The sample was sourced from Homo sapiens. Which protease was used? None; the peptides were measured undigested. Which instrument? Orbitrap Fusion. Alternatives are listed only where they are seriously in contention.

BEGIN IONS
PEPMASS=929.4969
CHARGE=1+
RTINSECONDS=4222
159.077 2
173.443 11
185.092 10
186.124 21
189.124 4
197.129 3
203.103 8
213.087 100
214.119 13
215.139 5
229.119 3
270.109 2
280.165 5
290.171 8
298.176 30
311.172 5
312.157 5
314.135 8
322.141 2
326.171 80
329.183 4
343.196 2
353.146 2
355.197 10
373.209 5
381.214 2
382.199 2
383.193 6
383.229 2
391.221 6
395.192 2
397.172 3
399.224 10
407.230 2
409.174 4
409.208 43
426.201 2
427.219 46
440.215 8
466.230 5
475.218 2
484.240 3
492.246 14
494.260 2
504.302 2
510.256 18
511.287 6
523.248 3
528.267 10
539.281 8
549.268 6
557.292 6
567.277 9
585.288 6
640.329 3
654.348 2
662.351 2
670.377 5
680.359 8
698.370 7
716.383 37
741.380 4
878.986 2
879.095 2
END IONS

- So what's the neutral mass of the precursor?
  928.490 Da, from (m/z − 1.00728) × 1.

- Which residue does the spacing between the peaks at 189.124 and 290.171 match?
  Observed 101.047, residue mass 101.048, matched to threonine (T).

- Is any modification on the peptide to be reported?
  No, there is none to report.

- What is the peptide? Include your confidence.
    NVPDITTGL: firm

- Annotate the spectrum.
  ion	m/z
a(2)	186.124
y(2)	189.124
b(2)	214.119
y(3)	290.171
b(3)	311.172
y(4)-H2O	373.209
y(4)	391.221
b(4)-NH3	409.174
b(4)	426.201
y(5)	504.302
a(5)	511.287
b(5)	539.281
b(6)	640.329
y(7)-H2O	698.370
y(7)	716.383
b(7)	741.380